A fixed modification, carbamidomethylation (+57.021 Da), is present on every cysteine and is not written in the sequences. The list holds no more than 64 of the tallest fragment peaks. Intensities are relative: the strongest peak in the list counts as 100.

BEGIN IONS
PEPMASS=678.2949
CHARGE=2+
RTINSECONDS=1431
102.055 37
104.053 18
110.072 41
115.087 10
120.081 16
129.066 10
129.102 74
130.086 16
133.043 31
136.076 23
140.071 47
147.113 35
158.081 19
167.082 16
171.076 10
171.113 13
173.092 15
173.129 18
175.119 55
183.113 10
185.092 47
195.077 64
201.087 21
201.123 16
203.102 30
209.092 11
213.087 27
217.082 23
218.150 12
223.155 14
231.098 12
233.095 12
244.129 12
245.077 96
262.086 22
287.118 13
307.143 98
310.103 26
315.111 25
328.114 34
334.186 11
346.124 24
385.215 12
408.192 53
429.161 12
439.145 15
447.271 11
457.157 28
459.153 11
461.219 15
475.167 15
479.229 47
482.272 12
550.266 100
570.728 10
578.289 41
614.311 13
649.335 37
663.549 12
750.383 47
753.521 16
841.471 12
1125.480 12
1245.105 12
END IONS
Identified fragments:
y5	550.266
y2	307.143
int. DE	245.077
y1-H2O	129.102
y3	408.192
y4	479.229
y7	750.383
a1	102.055
y6	649.335
y1	147.113
b3-H2O	328.114
immonium C(cam)	133.043
a2	203.102
b4-H2O	457.157
b2-H2O	213.087
b3	346.124
int. TD	217.082
int. TC	262.086
int. TV-CO	173.129
immonium M	104.053
y1-NH3	130.086
int. TV	201.123
y4-H2O	461.219
int. AT	173.092
b4	475.167
int. VA	171.113
int. MT	233.095
int. AAT	244.129
b2	231.098
int. TV-H2O	183.113
Best candidate: ETDEMTVAATCK - 0.99
Mods: only the fixed ones
Formula: C53H90N14O23S2
Calculated monoisotopic mass: 1354.5745 Da
Error: +0.6 ppm
Matched intensity: 59%
Bonds covered: 10 of 11
Order taken from the database: E1-T2

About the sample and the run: The origin of the sample is Macrostomum lignano. Sample conditions: strain: DV1. The peptides come from proteins digested with trypsin. The spectra come from Q Exactive, and fragmentation was by HCD.